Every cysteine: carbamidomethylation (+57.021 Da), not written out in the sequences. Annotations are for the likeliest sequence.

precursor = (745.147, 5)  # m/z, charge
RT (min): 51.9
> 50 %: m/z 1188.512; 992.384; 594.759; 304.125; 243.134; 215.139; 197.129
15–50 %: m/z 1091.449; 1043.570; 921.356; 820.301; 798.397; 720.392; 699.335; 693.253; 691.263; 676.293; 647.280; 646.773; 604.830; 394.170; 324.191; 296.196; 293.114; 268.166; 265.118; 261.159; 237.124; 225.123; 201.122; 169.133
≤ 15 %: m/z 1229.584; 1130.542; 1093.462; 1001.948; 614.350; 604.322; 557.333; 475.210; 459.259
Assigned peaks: 394.170: y3 | 691.263: y5 | 820.301: y6 | 921.356: y7 | 992.384: y8 | 1091.449: y9 | 1188.512: y10 | 594.759: y10++ | 676.293: y11++ | 243.134: b2 | 225.123: b2-H2O | 324.191: b3-H2O | 1043.570: b9-H2O | 215.139: a2 | 169.133: internal-VP-CO | 197.129: internal-VP | 201.122: internal-TV | 237.124: internal-YT-CO | 265.118: internal-YT | 268.166: internal-PVA | 293.114: internal-YE
Putative peptide: ELVYETVKVPGCAHHADSLYTYPVATECHCSK
ID confidence: fairly confident, 90%
Could also be: nothing close
Modified residues: only the fixed ones; Formula: C162H245N43O52S3; Theoretical neutral mass: 3720.7011 Da; Explained intensity: 70%; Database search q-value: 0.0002; Observed mass: 3720.699 Da

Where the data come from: Species: Bos taurus. Recorded for this sample: material: anterior pituitary; time: 21 weeks of age. The protease used was trypsin. The instrument in this experiment was Q Exactive HF; ions were fragmented by HCD.